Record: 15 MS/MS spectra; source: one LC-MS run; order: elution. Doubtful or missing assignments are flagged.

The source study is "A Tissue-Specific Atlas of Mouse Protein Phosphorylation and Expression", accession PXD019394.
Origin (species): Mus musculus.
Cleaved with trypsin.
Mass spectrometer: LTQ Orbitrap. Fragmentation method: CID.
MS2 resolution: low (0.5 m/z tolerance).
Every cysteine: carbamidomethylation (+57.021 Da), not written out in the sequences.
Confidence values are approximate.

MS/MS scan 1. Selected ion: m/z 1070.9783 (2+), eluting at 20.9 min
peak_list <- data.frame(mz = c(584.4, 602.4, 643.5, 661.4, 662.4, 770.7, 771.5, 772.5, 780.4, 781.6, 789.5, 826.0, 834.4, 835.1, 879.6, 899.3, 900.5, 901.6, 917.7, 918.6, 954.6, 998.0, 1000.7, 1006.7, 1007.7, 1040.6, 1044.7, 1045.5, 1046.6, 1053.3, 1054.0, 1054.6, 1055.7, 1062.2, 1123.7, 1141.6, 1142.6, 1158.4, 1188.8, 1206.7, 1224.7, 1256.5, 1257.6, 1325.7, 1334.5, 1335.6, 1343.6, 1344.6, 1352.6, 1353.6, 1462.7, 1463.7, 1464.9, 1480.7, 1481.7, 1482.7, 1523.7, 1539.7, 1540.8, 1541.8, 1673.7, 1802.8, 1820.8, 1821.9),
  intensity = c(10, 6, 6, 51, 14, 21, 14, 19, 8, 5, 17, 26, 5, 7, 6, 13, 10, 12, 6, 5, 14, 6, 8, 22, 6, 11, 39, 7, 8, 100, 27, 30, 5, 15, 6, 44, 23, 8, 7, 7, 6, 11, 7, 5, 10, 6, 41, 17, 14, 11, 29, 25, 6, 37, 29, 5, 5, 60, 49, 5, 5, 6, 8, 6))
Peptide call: ESQEQPVSDSHQQPNESSK
Confidence: secure, 99%
Monoisotopic mass: 2139.9305 Da
Intensity explained: 62%
From protein: SPARC-like protein 1 (Sparcl1, P70663)
Organism: Mus musculus
Marked peaks:
b5-H2O+ 584.4
b5+ 602.4
y6-H2O+ 643.5
y6+ 661.4
y6+ M+1 662.4
y14++ 770.7
y7-NH3+ 772.5
b7-H2O+ 780.4
y7+ or b14++ 789.5
y15++ 834.4
b9+ 1000.7
y18++ 1006.7
y9+ 1054.6
y9+ M+1 1055.7
prec-H2O++ 1062.2
y10-H2O+ 1123.7
y10+ 1141.6
y10+ M+1 1142.6
b11-H2O+ 1206.7
b11+ 1224.7
y11+ 1256.5
y11+ M+1 1257.6
y12-H2O+ 1325.7
y12+ 1343.6
y12+ M+1 1344.6
b12+ 1352.6
b12+ M+1 1353.6
b13-H2O+ 1462.7
b13+ 1480.7
b13+ M+1 1481.7
y14+ 1539.7
y14+ M+1 1540.8
b15-H2O+ 1673.7
b16-H2O+ 1802.8
b16+ 1820.8
b16+ M+1 1821.9

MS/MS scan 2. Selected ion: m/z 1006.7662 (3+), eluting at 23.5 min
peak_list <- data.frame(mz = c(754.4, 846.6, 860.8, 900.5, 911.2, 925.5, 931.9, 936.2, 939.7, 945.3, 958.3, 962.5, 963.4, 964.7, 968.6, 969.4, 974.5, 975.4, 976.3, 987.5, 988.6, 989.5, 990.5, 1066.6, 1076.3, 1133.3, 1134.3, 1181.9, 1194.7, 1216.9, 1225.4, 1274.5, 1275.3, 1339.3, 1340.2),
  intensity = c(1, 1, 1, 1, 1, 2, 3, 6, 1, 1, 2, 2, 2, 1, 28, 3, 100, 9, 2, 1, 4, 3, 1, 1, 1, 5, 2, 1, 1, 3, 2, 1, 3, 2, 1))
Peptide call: no reliable match

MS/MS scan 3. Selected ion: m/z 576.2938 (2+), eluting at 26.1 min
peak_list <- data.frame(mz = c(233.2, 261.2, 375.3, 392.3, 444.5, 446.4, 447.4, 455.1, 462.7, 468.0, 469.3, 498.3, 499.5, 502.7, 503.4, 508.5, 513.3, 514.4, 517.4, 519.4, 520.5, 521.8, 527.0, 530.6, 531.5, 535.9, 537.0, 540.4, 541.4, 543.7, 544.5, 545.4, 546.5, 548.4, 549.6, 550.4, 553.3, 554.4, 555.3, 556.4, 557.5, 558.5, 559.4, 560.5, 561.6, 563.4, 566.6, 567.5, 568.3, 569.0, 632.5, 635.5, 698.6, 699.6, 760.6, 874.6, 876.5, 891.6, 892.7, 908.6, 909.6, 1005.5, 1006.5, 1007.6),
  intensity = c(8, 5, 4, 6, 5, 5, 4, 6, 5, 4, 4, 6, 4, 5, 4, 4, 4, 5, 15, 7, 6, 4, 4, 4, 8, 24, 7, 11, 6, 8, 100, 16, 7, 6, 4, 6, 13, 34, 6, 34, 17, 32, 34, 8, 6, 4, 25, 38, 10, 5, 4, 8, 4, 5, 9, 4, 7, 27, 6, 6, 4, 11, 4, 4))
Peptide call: M(+15.99)IMQDKLEK
Confidence: probable, 95%
Monoisotopic mass: 1150.5726 Da
Intensity explained: 22%
Marked peaks:
a2+ 233.2
b2+ 261.2
b3+ 392.3
y4+ 517.4
prec-H2O++ 567.5
y5+ 632.5
b5+ 635.5
y6+ 760.6
y7-NH3+ 874.6
b7+ 876.5
y7+ 891.6
y7+ M+1 892.7
b8+ 1005.5
b8+ M+1 1006.5

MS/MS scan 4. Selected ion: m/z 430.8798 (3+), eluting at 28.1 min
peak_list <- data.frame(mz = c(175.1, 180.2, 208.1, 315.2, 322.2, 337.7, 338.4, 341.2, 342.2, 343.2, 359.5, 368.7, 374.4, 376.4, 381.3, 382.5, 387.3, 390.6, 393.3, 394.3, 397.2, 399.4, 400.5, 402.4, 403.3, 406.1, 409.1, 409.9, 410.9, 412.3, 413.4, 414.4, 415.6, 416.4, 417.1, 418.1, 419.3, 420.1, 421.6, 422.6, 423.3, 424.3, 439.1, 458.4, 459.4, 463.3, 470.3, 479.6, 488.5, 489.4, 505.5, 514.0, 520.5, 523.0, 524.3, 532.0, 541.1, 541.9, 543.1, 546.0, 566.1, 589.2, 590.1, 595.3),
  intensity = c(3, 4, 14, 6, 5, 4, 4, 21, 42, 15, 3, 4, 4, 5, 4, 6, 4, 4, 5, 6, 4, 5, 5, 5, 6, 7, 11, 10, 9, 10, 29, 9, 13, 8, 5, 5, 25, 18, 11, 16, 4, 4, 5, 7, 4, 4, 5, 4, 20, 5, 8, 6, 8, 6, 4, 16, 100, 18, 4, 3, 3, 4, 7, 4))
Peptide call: no confident match

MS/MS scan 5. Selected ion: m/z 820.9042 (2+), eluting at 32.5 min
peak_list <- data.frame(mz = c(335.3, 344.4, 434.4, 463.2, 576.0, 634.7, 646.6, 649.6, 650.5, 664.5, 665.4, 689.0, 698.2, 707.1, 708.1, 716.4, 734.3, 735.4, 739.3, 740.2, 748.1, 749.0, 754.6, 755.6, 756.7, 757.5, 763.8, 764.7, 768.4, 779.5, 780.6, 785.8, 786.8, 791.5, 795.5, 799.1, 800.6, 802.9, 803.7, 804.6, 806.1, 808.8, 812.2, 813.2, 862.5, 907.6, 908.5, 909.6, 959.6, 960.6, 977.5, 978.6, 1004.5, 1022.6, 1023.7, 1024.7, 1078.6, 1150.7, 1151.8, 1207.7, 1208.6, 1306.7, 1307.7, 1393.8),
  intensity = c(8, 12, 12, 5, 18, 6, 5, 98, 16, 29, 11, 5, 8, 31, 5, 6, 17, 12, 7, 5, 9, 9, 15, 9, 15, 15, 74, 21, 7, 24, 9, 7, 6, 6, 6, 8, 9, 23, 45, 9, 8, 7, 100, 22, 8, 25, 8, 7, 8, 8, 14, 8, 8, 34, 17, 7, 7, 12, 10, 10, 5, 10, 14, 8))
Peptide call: DLDFKDKDTEVSTK
Confidence: secure, 99%
Monoisotopic mass: 1639.7941 Da
Intensity explained: 67%
From protein: Reticulon-1 (Rtn1, Q8K0T0)
Organism: Mus musculus
Marked peaks:
y3+ 335.3
b3+ 344.4
y4+ 434.4
a4+ 463.2
y10++ 576.0
y6-H2O+ 646.6
y11++ 649.6
y6+ 664.5
y6+ M+1 665.4
y12++ 707.1
b6-H2O+ 716.4
b6+ 734.3
b13++ 748.1
y13-H2O++ 754.6
y13++ 763.8
y7+ 779.5
y7+ M+1 780.6
prec-H2O++ 812.2
b7+ 862.5
y8+ 907.6
y8+ M+1 908.5
b8-H2O+ 959.6
b8+ 977.5
b8+ M+1 978.6
y9-H2O+ 1004.5
y9+ 1022.6
y9+ M+1 1023.7
b9+ 1078.6
y10+ 1150.7
y10+ M+1 1151.8
b10+ 1207.7
b10+ M+1 1208.6
b11+ 1306.7
b12+ 1393.8

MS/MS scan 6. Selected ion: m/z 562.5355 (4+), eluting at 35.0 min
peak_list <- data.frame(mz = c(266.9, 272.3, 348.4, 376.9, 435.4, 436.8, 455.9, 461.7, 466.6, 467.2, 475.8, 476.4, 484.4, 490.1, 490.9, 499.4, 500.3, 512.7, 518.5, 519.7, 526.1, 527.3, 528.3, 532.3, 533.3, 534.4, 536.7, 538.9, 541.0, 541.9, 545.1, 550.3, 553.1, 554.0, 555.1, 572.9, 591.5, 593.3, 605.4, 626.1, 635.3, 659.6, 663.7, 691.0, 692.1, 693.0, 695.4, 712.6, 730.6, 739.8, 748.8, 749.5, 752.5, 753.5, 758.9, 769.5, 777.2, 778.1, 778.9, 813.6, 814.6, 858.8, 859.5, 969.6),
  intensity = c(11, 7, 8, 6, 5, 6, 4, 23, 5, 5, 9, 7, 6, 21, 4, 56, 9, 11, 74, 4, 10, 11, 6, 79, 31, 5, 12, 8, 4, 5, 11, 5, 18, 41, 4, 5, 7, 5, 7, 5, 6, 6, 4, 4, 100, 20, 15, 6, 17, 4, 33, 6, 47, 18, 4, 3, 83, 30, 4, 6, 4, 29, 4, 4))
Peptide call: no reliable match

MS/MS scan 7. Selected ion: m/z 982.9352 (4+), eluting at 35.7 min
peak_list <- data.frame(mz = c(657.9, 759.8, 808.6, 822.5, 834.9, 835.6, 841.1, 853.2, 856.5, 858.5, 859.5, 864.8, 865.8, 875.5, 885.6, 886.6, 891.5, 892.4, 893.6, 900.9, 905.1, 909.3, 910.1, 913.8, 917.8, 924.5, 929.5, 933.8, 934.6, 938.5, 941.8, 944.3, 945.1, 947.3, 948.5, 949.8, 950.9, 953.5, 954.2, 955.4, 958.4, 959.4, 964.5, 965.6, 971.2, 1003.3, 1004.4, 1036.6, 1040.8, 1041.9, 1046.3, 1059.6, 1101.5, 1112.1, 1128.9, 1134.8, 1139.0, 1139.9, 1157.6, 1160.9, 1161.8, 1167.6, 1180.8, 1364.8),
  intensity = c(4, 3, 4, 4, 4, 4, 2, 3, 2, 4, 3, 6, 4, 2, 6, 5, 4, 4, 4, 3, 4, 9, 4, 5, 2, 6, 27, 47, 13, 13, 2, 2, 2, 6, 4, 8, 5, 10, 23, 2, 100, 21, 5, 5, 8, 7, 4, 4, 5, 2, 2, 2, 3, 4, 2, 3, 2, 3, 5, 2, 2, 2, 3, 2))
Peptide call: no peptide assigned

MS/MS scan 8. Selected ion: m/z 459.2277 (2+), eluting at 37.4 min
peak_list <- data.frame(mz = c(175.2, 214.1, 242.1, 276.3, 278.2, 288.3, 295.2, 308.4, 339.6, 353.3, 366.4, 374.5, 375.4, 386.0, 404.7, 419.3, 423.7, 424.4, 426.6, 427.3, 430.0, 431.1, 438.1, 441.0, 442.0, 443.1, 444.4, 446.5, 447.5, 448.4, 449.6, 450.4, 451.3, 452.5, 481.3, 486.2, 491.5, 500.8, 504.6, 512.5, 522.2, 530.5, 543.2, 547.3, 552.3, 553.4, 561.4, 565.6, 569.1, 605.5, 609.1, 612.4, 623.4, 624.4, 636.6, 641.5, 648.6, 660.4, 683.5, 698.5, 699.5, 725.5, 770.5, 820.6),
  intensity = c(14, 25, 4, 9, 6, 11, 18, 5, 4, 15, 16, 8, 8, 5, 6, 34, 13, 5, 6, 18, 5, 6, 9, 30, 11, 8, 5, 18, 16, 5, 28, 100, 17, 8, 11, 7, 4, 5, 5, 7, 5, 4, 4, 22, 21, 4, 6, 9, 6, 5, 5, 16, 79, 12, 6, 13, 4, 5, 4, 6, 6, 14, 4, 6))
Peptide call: FM(+15.99)ATYLR
Confidence: favoured, 80%
Marked peaks:
y1+ 175.2
y2+ 288.3
b2+ 295.2
prec-H2O++ 450.4
y3+ 451.3
y4+ 552.3
y4+ M+1 553.4
y5+ 623.4
y5+ M+1 624.4
y6+ 770.5

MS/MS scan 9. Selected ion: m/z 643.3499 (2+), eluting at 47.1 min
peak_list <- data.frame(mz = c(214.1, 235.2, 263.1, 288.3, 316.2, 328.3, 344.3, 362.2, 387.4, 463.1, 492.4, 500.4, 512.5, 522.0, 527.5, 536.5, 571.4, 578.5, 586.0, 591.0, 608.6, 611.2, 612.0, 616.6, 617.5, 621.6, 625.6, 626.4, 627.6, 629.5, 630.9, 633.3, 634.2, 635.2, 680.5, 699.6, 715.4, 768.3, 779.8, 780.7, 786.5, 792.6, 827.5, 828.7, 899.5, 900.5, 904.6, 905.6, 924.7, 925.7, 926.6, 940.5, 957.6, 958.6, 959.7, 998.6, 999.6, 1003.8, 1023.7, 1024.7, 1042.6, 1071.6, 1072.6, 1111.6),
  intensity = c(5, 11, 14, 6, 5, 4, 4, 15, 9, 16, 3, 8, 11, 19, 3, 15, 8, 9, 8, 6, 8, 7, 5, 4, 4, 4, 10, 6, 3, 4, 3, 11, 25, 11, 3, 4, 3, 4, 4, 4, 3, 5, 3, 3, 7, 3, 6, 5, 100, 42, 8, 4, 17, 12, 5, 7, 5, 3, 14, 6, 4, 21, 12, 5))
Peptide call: unknown

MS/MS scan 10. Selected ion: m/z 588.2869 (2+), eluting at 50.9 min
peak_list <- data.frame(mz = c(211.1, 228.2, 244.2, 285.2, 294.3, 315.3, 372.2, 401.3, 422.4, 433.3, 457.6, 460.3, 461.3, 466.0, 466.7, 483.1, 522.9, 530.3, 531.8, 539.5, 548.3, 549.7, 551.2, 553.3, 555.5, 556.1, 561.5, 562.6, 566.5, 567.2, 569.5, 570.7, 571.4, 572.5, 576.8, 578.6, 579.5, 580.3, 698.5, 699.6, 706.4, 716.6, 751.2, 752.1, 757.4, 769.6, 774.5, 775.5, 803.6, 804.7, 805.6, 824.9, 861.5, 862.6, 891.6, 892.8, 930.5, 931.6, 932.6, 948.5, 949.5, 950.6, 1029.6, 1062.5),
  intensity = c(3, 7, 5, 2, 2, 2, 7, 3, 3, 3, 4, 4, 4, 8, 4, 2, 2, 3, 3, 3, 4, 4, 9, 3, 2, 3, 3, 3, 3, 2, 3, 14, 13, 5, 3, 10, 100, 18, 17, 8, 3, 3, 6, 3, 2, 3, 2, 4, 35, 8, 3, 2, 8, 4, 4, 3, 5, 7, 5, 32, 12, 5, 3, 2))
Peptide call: LNSYFEQFK
Confidence: secure, 98%
Monoisotopic mass: 1174.5659 Da
Intensity explained: 48%
From protein: Inositol polyphosphate-4-phosphatase type I A (Inpp4a, D3Z230)
Organism: Mus musculus
Marked peaks:
b2-NH3+ 211.1
b2+ 228.2
y2+ 294.3
b3+ 315.3
y3+ 422.4
b4-H2O+ 460.3
y8++ 531.8
y4+ 551.2
prec-H2O++ 579.5
y5+ 698.5
y5+ M+1 699.6
y6+ 861.5
y6+ M+1 862.6
y7-H2O+ 930.5
y7+ 948.5
y7+ M+1 949.5
b8+ 1029.6
y8+ 1062.5

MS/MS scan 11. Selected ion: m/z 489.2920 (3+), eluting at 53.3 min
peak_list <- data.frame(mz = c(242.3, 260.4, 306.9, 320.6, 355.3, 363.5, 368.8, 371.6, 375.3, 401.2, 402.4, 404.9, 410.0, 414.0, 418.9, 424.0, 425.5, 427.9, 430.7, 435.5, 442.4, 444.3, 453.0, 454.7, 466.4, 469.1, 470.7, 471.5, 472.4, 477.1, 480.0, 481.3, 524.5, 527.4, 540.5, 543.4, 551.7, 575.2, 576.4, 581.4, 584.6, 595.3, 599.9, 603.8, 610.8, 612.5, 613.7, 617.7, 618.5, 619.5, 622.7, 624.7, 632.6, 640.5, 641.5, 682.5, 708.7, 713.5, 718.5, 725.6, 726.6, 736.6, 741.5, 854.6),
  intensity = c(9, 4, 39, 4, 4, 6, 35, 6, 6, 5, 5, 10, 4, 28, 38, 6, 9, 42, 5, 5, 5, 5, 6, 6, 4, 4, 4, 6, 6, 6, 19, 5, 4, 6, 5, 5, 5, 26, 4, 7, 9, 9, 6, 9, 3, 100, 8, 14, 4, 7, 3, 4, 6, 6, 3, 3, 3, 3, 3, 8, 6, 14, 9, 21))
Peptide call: LKPDDATIPLLAAK
Confidence: favoured, 80%
Marked peaks:
b2+ 242.3
y6++ 306.9
y4+ 402.4
y8-H2O++ 404.9
y8++ 414.0
b8-H2O++ 418.9
b8++ 427.9
y6+ 612.5
b6+ 640.5
b6+ M+1 641.5
y7+ 725.6
b7+ 741.5
b8+ 854.6

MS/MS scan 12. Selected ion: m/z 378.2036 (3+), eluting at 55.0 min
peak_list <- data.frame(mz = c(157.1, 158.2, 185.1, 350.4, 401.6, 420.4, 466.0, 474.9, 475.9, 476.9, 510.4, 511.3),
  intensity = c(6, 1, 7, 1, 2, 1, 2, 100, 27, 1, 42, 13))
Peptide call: LAFLMHSWK
Confidence: favoured, 80%
Marked peaks:
a2+ 157.1
b2+ 185.1
y7++ 474.9
y8++ 510.4

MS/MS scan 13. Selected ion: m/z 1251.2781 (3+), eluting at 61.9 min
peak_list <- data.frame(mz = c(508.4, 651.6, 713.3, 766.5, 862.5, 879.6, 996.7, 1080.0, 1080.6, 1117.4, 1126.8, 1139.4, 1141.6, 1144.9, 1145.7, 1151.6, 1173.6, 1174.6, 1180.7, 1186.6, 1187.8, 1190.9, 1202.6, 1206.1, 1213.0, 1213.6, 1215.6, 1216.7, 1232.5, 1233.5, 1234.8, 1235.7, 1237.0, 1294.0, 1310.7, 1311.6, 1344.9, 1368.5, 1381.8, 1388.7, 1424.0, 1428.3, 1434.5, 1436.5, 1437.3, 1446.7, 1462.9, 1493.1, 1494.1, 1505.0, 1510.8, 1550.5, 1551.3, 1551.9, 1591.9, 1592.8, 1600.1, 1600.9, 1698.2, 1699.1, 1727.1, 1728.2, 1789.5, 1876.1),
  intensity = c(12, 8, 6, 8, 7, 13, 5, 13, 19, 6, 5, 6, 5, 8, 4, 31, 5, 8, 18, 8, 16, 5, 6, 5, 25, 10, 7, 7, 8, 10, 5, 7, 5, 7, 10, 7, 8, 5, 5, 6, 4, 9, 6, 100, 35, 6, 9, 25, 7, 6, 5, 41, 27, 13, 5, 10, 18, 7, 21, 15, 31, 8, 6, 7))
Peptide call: not identified

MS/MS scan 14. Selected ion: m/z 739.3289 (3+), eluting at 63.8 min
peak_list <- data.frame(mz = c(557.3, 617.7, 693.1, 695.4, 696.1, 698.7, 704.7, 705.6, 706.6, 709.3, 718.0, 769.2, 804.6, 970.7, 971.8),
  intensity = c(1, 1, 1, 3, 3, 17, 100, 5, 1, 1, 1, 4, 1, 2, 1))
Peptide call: unassigned

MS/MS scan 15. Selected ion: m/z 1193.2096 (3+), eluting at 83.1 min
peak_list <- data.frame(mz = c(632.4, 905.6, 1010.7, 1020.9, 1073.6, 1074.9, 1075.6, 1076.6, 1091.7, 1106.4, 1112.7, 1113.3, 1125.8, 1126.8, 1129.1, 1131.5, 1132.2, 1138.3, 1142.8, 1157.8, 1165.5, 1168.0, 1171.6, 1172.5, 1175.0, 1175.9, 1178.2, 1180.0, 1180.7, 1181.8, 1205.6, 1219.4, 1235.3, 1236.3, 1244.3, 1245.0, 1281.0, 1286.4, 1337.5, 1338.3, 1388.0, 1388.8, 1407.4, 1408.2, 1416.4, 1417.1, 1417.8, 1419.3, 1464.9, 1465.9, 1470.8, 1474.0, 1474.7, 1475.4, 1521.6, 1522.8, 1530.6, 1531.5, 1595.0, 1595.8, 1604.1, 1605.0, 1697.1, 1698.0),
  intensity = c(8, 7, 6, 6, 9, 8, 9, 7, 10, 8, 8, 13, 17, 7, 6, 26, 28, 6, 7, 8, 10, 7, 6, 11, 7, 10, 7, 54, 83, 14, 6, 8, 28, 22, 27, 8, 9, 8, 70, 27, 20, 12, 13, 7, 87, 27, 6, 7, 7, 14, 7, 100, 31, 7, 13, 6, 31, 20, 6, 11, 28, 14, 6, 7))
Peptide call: GQWFIDGTWQPLEEEESNLIEQEHLSCFR
Confidence: secure, 99%
Monoisotopic mass: 3576.6256 Da
Intensity explained: 46%
From protein: DDHD domain containing 1 (Ddhd1, F8WIJ5)
Organism: Mus musculus
Marked peaks:
b5+ 632.4
b8+ 905.6
y16++ 1010.7
y17++ 1074.9
b9+ 1091.7
y18++ 1131.5
b20-H2O++ 1178.2
y19++ 1180.0
y9+ 1205.6
b10+ 1219.4
y20++ 1244.3
y21++ 1337.5
y22++ 1388.0
y23++ 1416.4
y24++ 1474.0
y25++ 1530.6
y26++ 1604.1
y27++ 1697.1